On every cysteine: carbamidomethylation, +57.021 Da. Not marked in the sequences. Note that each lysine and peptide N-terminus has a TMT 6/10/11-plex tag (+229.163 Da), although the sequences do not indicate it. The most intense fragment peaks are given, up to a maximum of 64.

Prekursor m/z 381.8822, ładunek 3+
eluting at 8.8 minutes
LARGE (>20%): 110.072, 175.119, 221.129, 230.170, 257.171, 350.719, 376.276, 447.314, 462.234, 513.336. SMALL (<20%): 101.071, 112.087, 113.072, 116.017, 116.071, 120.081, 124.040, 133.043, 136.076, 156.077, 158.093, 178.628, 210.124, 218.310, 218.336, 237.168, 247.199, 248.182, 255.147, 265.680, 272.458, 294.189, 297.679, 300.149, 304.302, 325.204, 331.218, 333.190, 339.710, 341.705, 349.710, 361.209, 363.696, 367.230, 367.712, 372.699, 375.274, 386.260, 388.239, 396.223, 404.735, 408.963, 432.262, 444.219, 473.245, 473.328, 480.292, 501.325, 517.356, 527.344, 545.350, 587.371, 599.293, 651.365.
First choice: TTLHETGR
Confidence in the match: 0.99
Modifications: only the fixed ones | Chemical formula: C45[13C]4H83N14[15N]O16 | Calculated mass: 1142.6247 Da | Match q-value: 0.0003 | Protein match: Endosome-lysosome associated apoptosis and autophagy regulator 1 (Elapor1, F1MAB2) | Measured neutral mass: 1142.625 Da
Explained peaks: 175.119 [y1 +R]; 333.190 [y3 +TG]; 462.234 [y4 +E]; 599.293 [y5 +H]; 300.149 [y5 2+]; 331.218 [b1 +T]; 432.262 [b2 +T]; 545.350 [b3 +L]; 341.705 [b4 2+ +H]; 158.093 [y1-NH3]; 444.219 [y4-H2O]; 527.344 [b3-H2O]; 517.356 [a3]; 110.072 [H immonium]; 112.087 [R-NH3 immonium]; 230.170 [intact tag]

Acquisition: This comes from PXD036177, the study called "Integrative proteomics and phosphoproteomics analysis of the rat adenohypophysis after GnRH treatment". Source species: Rattus norvegicus. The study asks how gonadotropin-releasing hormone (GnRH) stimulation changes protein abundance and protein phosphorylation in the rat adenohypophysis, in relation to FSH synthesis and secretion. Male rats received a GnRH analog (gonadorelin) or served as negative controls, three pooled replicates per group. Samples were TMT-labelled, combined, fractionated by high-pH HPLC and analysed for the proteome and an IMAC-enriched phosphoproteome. The sample: material: adenohypophysis; multiplexed conditions: negative control and GnRH (gonadorelin) treated. Cleaved with trypsin. Recorded with HCD fragmentation (instrument: Q Exactive HF).